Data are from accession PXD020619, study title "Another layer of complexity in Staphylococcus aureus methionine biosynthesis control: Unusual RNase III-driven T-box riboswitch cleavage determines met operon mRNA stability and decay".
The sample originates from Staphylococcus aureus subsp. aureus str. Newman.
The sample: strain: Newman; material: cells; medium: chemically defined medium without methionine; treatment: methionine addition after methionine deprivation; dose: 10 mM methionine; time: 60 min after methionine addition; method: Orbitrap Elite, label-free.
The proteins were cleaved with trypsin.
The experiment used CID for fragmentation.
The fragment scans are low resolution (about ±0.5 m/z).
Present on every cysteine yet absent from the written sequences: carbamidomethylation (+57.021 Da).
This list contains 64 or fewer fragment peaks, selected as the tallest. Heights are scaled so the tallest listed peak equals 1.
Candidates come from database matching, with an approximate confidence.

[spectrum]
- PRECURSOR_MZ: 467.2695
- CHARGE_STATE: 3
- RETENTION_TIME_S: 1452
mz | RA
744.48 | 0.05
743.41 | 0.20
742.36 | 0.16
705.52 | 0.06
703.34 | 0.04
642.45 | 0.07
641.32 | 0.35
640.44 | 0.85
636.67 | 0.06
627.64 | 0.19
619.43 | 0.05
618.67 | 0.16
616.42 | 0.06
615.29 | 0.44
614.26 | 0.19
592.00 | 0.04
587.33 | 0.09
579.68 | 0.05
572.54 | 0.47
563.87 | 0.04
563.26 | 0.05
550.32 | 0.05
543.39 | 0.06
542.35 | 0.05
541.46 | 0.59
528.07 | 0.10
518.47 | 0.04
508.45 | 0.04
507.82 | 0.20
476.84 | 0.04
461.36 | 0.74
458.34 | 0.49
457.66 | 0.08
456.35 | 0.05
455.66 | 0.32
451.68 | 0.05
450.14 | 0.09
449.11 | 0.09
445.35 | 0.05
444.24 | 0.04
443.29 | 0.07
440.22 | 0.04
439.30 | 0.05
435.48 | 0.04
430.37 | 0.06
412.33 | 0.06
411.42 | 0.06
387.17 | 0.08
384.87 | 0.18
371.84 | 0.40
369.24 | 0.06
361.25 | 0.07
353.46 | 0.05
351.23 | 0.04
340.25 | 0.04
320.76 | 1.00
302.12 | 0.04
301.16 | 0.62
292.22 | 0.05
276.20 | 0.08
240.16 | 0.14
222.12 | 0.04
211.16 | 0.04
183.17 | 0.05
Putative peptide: QKEVFKPIEPGK
Assignment confidence: firm
Competing matches: n/a
Modifications: none
Elemental formula: C65H106N16O18
Monoisotopic mass: 1398.7871 Da
Intensity explained: 73%
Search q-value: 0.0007
Neutral mass: 1398.787 Da
Peak assignments: {"240.16": "b(2)-NH3", "301.16": "y(3)", "320.76": "y(6)(2+)", "371.84": "b(6)-H2O(2+)", "384.87": "y(7)(2+)", "430.37": "y(4)", "458.34": "y(8)(2+)", "461.36": "precursor-H2O(3+)", "507.82": "y(9)(2+)", "541.46": "b(9)-H2O(2+)", "543.39": "y(5)", "572.54": "y(10)(2+)", "614.26": "b(5)-H2O", "615.29": "b(5)-NH3", "616.42": "b(5)-NH3+i", "627.64": "b(11)(2+) or y(11)-H2O(2+)", "640.44": "y(6)", "641.32": "y(6)+i", "742.36": "b(6)-H2O", "743.41": "b(6)-NH3", "744.48": "b(6)-NH3+i"}